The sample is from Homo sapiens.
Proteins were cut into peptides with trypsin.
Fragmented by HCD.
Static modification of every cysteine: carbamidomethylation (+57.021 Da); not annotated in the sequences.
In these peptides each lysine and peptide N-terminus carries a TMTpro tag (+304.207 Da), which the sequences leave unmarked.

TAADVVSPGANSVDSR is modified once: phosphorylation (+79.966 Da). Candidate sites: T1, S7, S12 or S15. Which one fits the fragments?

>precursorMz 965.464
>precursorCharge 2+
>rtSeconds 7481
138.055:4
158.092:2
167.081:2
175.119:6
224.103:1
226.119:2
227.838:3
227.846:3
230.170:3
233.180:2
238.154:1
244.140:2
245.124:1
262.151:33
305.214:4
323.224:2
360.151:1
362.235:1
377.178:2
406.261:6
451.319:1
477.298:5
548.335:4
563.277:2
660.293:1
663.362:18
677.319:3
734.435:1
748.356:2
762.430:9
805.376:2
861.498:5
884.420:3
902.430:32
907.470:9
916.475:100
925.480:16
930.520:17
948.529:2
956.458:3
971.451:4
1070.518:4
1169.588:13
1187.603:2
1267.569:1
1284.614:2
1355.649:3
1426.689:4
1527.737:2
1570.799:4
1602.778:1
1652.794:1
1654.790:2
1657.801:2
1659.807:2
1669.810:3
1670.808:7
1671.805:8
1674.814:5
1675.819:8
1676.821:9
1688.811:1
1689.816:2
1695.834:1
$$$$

The modification sits at S7, so the peptide is TAADVVS(+79.97)PGANSVDSR. On the basis of y5+ at 563.277, y6+ at 677.319 and y9+ at 902.430, the site that fits is S7, not S12. Putting the modification on S7 matches b1+ at 406.261, b4+ at 663.362 and b5+ at 762.430; putting it on T1 does not. Ion(s) y2+ at 262.151, y6+ at 677.319 and y9+ at 902.430: match for S7, no match for S15.

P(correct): 0.99
Matched peaks: {"y1-NH3+": 158.092, "y1+": 175.119, "int. PGA": 226.119, "y2-H2O+": 244.140, "y2-NH3+": 245.124, "y2+": 262.151, "cleaved tag": 305.214, "y3-NH3+": 360.151, "y3+": 377.178, "b1+": 406.261, "b2+": 477.298, "b3+": 548.335, "y5+": 563.277, "y6-NH3+": 660.293, "b4+": 663.362, "y6+": 677.319, "a5+": 734.435, "y7+": 748.356, "b5+": 762.430, "y8+": 805.376, "b6+": 861.498, "y9-H2O+": 884.420, "y9+": 902.430, "p-H3PO4++": 916.475, "b7-H3PO4+": 930.520, "p-H2O++": 956.458, "y10-H3PO4+": 971.451, "y11-H3PO4+": 1070.518, "y12-H3PO4+": 1169.588, "y12+": 1267.569, "y13-H3PO4+": 1284.614, "y14-H3PO4+": 1355.649, "y15-H3PO4+": 1426.689, "b14-H3PO4+": 1570.799}